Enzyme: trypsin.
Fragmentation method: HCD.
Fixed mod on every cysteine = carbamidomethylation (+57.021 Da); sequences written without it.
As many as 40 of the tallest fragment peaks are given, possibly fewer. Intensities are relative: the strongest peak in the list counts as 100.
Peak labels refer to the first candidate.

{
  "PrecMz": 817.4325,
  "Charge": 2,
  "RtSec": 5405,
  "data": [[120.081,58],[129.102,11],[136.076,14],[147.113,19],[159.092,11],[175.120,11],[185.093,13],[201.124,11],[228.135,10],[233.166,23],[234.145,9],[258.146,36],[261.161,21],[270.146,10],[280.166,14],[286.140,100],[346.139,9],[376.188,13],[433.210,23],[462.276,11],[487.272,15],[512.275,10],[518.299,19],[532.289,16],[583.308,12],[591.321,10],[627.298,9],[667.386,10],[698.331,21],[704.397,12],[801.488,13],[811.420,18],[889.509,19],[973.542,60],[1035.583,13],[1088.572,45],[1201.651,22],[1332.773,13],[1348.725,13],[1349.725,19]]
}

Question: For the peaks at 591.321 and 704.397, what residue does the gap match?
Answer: The gap is 113.076, which matches leucine or isoleucine (L/I), residue mass 113.084.

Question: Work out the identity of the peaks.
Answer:
* 120.081 = imm(F)
* 129.102 = y1-H2O
* 147.113 = y1
* 233.166 = IF-CO internal
* 258.146 = a3
* 261.161 = IF internal
* 270.146 = PTA internal
* 286.140 = b3
* 376.188 = FID internal
* 433.210 = b4
* 462.276 = y4
* 487.272 = y9 2+
* 512.275 = PTALE internal
* 583.308 = PTALEA internal
* 591.321 = y5
* 704.397 = y6
* 973.542 = y9
* 1088.572 = y10
* 1201.651 = y11
* 1348.725 = y12
* 1349.725 = y12 M+1

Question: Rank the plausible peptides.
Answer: DGIFIDPTALEALMK (firm, 99%)

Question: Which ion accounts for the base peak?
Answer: m/z 286.140 is assigned as b3, that is, the first 3 residues (DGI), charge 1+.

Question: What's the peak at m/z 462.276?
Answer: m/z 462.276 = y4; the last 4 residues (ALMK), charge 1+.

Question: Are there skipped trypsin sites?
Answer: Count: 0.